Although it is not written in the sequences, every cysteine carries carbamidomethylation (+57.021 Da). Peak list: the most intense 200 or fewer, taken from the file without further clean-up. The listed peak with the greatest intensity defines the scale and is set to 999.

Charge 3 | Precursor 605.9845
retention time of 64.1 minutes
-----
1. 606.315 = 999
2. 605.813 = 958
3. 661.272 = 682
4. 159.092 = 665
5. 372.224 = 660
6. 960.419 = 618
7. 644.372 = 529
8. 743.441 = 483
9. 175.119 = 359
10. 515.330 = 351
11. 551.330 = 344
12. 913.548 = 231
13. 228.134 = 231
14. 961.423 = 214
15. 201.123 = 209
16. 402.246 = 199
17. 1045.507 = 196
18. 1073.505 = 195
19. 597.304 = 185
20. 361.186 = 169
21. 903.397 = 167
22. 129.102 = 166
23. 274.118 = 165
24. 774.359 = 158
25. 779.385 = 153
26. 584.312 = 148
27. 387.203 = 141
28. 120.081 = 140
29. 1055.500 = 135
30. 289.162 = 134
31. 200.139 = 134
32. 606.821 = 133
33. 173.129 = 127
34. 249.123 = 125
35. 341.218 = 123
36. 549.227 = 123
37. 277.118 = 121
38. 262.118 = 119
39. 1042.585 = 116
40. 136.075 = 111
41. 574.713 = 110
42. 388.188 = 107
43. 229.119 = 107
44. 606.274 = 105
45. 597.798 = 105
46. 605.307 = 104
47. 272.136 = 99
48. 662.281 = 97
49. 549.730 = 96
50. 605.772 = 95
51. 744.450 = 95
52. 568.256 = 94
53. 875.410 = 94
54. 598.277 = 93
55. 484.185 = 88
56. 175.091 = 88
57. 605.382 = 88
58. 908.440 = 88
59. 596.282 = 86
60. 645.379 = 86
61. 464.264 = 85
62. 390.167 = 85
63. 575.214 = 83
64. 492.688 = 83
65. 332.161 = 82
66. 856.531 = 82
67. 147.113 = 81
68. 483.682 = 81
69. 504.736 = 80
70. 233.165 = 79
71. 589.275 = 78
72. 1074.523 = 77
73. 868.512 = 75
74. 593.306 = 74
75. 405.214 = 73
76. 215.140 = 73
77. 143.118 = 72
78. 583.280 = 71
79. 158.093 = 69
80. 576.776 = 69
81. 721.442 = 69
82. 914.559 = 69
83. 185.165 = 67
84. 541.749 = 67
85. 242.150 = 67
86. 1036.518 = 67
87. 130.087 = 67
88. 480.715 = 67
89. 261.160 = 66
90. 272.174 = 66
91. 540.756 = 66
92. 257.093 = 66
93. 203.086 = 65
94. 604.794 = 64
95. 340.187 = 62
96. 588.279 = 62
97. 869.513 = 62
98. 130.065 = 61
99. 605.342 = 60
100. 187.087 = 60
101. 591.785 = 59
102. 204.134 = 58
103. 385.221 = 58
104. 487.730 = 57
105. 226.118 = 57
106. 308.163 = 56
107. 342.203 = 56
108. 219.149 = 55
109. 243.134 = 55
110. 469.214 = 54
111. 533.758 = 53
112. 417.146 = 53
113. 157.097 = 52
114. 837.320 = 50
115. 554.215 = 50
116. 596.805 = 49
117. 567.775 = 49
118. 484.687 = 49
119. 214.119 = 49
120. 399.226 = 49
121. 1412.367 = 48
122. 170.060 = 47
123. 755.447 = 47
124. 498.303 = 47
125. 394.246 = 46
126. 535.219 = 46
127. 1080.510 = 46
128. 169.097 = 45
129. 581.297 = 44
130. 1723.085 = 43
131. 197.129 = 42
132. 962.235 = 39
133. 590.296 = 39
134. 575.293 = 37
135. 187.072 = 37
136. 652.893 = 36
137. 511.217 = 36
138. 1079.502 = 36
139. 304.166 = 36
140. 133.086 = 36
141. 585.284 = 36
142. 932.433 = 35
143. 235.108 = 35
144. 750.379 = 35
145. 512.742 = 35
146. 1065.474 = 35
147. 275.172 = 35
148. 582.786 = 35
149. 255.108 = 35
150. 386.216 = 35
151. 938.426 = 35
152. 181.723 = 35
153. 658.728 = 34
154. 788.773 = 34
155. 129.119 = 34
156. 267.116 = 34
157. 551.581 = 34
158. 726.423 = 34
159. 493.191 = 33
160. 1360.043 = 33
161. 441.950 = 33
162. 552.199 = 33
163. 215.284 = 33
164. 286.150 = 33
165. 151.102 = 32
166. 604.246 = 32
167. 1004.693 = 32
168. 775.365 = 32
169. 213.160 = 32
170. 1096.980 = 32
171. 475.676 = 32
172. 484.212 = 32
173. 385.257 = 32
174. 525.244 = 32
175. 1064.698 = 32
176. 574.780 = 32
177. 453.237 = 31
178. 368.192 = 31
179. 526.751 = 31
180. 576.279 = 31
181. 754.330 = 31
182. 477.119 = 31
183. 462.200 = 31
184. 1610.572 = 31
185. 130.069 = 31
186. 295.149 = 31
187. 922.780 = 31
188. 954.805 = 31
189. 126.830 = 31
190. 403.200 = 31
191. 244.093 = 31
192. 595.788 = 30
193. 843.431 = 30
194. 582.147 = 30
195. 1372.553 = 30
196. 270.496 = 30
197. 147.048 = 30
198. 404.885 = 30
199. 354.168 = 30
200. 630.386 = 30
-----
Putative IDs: {"RQTCDIEGLVELLNR": "99%"}
Modified residues: only the fixed ones
Chemical formula: C75H130N24O26S
Protein match: Regulator of G-protein signaling 14 (RGS14, O43566)
Protein positions: 493-507
Measured neutral mass: 1814.932 Da
Order not fixed by the main ion series: R1-T3, C4-D5
Explained peaks: 175.119: y1, 289.162: y2, 402.246: y3, 515.330: y4, 644.372: y5, 743.441: y6, 372.224: y6^2, 856.531: y7, 913.548: y8, 1042.585: y9, 386.216: b3, 661.272: b5, 774.359: b6, 903.397: b7, 960.419: b8, 480.715: b8^2, 1073.505: b9, 158.093: y1-17, 272.136: y2-17, 385.221: y3-17, 498.303: y4-17, 1055.500: b9-18, 1045.507: a9, 341.218: int LLN, 342.203: int LVE, 399.226: int EGLV, 645.379: y5+i, 662.281: b5+i, 744.450: y6+i, 775.365: b6+i, 914.559: y8+i, 961.423: b8+i

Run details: The sample was sourced from Homo sapiens. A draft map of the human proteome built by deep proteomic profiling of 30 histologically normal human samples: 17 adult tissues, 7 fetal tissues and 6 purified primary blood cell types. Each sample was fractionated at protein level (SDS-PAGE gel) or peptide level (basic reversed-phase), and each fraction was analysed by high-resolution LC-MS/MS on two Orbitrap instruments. Recorded for this sample: clinical group: histologically normal; time: adult; material: monocytes; extract: basic reversed-phase peptide fractionation; method: basic reversed-phase fractionation, LTQ Orbitrap Elite; fraction: 22. Protease used: trypsin. Precursor fragmentation: HCD.